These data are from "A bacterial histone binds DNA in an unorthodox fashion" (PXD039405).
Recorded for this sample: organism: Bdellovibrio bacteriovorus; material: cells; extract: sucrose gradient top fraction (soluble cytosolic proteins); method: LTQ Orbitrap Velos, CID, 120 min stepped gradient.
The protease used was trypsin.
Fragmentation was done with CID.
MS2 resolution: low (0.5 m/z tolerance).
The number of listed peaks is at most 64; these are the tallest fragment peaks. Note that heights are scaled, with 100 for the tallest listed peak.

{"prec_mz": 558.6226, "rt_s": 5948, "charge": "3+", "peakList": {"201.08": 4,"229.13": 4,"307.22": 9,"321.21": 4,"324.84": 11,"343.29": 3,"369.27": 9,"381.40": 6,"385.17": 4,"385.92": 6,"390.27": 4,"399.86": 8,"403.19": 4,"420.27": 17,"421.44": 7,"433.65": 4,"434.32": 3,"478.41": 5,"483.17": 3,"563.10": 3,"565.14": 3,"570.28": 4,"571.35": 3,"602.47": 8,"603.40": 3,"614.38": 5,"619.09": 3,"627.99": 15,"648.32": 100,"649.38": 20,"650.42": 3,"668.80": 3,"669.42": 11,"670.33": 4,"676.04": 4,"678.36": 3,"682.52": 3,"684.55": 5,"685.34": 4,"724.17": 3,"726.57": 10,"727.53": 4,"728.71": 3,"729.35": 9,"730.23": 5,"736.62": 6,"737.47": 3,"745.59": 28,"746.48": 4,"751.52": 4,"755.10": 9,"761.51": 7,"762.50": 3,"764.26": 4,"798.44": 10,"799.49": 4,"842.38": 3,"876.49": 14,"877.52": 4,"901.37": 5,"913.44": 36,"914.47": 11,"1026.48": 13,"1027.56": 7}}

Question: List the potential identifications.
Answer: ALNRDVEDIVEIC[Carbamidomethyl]K
P(correct): 99%
Runners-up: none

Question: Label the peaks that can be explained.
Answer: 648.32 y5 | 913.44 b8 | 745.59 y12²⁺ | 649.38 y5 M+1 | 420.27 y3 | 627.99 b11²⁺ | 876.49 y7 | 1026.48 b9 | 669.42 b6 | 914.47 b8 M+1 | 324.84 y5²⁺ | 798.44 b7 | 307.22 y2 | 399.86 b7²⁺ | 1027.56 b9 M+1 | 761.51 y6 | 684.55 b12²⁺ | 877.52 y7 M+1 | 799.49 b7 M+1 | 403.19 y3-NH3 | 570.28 b5 | 670.33 b6 M+1 | 762.50 y6 M+1

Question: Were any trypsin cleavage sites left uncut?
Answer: Yes, 1; the enzyme did not cut after R4.